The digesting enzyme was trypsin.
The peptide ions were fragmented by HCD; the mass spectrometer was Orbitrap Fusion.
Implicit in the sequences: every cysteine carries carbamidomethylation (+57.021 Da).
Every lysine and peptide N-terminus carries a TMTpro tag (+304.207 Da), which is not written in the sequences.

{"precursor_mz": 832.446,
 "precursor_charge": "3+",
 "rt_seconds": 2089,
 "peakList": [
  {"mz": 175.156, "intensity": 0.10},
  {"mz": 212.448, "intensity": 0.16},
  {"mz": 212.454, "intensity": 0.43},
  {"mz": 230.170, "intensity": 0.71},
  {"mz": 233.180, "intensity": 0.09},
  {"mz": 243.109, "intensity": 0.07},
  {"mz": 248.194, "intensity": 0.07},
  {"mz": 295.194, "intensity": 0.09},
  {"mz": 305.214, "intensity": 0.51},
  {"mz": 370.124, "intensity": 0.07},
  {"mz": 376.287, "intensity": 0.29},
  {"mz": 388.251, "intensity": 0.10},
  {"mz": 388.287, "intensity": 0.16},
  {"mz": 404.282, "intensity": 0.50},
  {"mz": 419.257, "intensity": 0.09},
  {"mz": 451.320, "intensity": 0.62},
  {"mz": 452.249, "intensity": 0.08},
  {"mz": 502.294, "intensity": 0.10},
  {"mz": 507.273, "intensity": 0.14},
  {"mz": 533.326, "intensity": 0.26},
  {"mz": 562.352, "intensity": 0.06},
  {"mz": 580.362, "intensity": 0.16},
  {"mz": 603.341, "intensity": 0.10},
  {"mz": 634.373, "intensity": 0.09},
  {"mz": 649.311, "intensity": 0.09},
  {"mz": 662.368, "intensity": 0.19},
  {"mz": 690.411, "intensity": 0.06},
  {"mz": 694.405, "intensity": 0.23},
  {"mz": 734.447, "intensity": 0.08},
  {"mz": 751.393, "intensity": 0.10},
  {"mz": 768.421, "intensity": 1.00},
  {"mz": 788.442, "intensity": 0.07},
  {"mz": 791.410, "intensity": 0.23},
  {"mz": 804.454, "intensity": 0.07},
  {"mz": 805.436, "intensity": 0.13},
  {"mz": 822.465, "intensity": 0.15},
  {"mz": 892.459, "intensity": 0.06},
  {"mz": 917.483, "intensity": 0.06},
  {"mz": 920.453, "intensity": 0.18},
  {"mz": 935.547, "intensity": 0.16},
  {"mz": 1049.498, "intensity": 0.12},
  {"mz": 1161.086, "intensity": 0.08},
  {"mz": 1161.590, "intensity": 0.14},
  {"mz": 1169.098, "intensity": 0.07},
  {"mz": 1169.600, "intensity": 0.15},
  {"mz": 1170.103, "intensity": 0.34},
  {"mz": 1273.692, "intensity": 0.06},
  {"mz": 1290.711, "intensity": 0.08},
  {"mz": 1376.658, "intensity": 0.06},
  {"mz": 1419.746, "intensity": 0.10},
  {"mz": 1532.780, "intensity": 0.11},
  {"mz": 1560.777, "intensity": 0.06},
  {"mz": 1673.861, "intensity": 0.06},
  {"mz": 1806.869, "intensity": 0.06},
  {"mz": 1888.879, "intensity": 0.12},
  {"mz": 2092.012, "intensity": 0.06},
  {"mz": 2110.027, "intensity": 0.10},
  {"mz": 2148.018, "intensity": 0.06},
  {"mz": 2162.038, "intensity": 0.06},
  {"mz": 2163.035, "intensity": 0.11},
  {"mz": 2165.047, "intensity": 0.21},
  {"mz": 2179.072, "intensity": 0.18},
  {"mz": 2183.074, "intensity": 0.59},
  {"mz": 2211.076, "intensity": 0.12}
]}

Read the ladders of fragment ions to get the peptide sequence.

The neutral mass calculated from the precursor m/z 832.446 and charge 3+ is 2494.316 Da.

y series, C-terminal residue first, counted from water plus a proton (19.018):
y1 451.320: +432.302 = K(+304.21)
y2 580.362: +129.042 = E
y3 694.405: +114.043 = N
y4 822.465: +128.060 = Q
y5 935.547: +113.082 = L/I
From the final y ion to the full peptide (MH+): 1559.78 = residues not identified by this step

Start at 1.007 (a proton) and follow the b series from the N-terminus:
b1 404.282: +403.275 = V with the terminal +304.21
b2 533.326: +129.044 = E
b3 662.368: +129.042 = E
b4 791.410: +129.042 = E
b5 920.453: +129.043 = E
b6 1049.498: +129.045 = E
b 1560.777: +511.279 = residues not identified by this step
b 1673.861: +113.084 = L/I

Combined: VEEEEE[511.279 Da]LQNEK. These steps give only the mass of each gap. L = Leu or Ile.

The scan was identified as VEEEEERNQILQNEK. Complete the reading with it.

The gap of 511.279 is RNQI, calculated 511.287.
Peptide mass: 2494.316 Da (calculated).

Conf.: 0.99
Explained peaks: cleaved tag 305.214; a1 376.287; b1 404.282; y1 451.320; b2 533.326; y2-H2O 562.352; y2 580.362; a3 634.373; b3 662.368; y3 694.405; y10²⁺ 788.442; b4 791.410; y4-H2O 804.454; y4-NH3 805.436; y4 822.465; b12-H2O²⁺ 892.459; y12²⁺ 917.483; b5 920.453; y5 935.547; b6 1049.498; a10 1532.780; b10 1560.777; b11 1673.861